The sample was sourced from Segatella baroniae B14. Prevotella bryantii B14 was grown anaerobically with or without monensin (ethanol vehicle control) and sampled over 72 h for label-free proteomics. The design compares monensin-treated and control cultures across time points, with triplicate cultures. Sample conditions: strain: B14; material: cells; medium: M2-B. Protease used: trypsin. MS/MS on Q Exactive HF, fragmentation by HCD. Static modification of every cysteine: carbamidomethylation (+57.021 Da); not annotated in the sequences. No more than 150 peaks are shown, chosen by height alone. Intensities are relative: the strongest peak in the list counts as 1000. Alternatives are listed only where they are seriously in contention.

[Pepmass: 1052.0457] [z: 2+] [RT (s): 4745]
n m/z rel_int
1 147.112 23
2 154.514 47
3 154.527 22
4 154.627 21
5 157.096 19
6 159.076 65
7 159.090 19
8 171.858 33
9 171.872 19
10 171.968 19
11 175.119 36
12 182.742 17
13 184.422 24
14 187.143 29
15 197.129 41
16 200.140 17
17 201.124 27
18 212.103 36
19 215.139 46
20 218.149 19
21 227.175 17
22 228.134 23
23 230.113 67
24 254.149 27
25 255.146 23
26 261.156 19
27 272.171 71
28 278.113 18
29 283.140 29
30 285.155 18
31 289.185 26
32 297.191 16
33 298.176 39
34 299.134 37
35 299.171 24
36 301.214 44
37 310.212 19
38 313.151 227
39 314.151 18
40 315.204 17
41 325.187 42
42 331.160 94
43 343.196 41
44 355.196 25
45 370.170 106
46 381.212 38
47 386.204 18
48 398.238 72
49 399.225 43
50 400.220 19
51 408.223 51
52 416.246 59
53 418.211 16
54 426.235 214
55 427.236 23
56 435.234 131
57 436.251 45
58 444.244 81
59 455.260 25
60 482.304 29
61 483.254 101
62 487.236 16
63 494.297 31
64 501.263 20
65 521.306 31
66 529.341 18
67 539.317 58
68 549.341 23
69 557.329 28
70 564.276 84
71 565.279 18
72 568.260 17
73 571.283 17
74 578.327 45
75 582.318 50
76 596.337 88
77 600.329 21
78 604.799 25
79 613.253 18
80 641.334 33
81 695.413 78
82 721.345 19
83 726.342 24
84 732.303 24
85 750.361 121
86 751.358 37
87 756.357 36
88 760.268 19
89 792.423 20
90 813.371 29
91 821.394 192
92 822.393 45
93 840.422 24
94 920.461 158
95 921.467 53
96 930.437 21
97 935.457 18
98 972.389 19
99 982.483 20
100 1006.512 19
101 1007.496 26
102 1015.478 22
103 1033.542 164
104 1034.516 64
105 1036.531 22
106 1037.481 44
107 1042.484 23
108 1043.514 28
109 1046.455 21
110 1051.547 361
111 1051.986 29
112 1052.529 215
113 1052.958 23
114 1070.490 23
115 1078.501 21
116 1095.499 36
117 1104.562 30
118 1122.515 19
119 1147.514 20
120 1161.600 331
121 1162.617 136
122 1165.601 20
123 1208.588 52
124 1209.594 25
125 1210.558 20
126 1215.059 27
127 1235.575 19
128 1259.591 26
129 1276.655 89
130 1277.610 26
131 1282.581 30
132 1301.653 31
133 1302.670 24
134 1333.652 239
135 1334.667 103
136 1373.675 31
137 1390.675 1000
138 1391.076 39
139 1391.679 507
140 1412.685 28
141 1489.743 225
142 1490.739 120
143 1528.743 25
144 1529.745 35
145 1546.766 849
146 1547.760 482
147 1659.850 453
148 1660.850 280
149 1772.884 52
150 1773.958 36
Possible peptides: {"TGATILGVGGDGAIVAWEYPR": "secure, 99%"}
Mods: none | Precursor mass error: -1.3 ppm | Bond coverage: 17 of 20 | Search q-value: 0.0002 | Protein match: DUF4960 domain-containing protein (PBR_2402, D8DUK9) | Protein positions: 363-383 | Observed mass: 2102.077 Da | Stretches of unproven order: T1-G2, G10-D11, G12-A13
Fragment ions:
y13: 1390.675
y15: 1546.766
y13 isotope: 1391.679
y15 isotope: 1547.760
y16: 1659.850
y10: 1161.600
y16 isotope: 1660.850
y12: 1333.652
b4-H2O: 313.151
y14: 1489.743
b5-H2O: 426.235
y6: 821.394
y8: 1033.542
y7: 920.461
y3: 435.234
y5: 750.361
y14 isotope: 1490.739
y12 isotope: 1334.667
b4: 331.160
b7-H2O: 596.337
y4: 564.276
b5: 444.244
b8-H2O: 695.413
y2: 272.171
b3: 230.113
b2: 159.076
a5: 416.246
b6-H2O: 539.317
y7 isotope: 921.467
int. TI: 215.139
y6 isotope: 822.393
int. GATI: 343.196
int. TI-H2O: 197.129
y5 isotope: 751.358
b3-H2O: 212.103
y1: 175.119
y15-NH3: 1529.745
int. TI-CO: 187.143
b6: 557.329
y11-NH3: 1259.591
y15-H2O: 1528.743
b5-H2O isotope: 427.236
y2-NH3: 255.146
imm(W): 159.090
int. GV: 157.096
b4-H2O isotope: 314.151
y4 isotope: 565.279
int. IL: 227.175
y3-NH3: 418.211